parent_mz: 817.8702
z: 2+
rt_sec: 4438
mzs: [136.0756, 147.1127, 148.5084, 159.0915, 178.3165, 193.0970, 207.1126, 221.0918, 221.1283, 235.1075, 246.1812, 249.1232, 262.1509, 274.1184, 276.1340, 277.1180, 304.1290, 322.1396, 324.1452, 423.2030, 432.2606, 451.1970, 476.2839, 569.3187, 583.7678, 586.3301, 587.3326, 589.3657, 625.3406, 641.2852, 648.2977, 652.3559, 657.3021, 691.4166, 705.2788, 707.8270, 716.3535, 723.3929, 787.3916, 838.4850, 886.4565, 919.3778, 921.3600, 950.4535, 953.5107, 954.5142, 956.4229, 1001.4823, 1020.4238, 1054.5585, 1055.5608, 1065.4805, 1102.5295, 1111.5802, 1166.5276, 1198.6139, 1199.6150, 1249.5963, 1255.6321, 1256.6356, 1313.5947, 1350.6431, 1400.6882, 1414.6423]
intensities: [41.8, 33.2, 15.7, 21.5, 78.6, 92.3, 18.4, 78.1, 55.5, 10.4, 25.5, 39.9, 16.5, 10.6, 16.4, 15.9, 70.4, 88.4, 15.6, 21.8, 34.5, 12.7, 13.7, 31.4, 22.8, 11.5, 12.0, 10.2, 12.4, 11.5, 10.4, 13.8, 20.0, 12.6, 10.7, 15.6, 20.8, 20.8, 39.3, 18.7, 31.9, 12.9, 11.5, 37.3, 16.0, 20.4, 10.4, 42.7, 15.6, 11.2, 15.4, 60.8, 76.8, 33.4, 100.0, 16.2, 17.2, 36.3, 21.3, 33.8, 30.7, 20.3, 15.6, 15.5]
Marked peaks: 147.1127 is y1 +K | 246.1812 is y2 +V | 432.2606 is y3 +W | 569.3187 is y4 +H | 716.3535 is y5 +M(ox) | 787.3916 is y6 +A | 950.4535 is y7 +Y | 1065.4805 is y8 +D | 1166.5276 is y9 +T | 583.7678 is y9²⁺ | 1313.5947 is y10 +F | 657.3021 is y10²⁺ | 1414.6423 is y11 +T | 707.8270 is y11²⁺ | 221.0918 is b2 +GY | 322.1396 is b3 +T | 919.3778 is b8 | 652.3559 is y5-CH4SO | 723.3929 is y6-CH4SO | 886.4565 is y7-CH4SO | 1001.4823 is y8-CH4SO | 1102.5295 is y9-CH4SO | 1249.5963 is y10-CH4SO | 648.2977 is y10-H2O²⁺ | 1350.6431 is y11-CH4SO | 304.1290 is b3-H2O | 451.1970 is b4-H2O | 193.0970 is a2 | 207.1126 is int YA-CO | 221.1283 is int TF-CO | 235.1075 is int YA | 249.1232 is int TF | 324.1452 is int HW | 136.0756 is Y immonium | 159.0915 is W immonium
Best hit: GYTFTDYAM(ox)HWVK (prob. 0.99)
Modified residues: oxidation on M9 | Elemental formula: C77H103N17O21S | Calculated monoisotopic mass: 1633.7235 Da | Precursor error: +1.4 ppm | Backbone bonds with an ion: 11 of 12 | Observed mass: 1633.726 Da | Termini: one end was not made by the enzyme

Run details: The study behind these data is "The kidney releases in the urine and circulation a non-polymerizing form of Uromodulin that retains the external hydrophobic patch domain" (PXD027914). Organism(s): Homo sapiens. Conditions of this sample: method: Orbitrap Fusion Lumos, trypsin digest, EThcD. The digestion used trypsin. MS2 fragmentation method: HCD.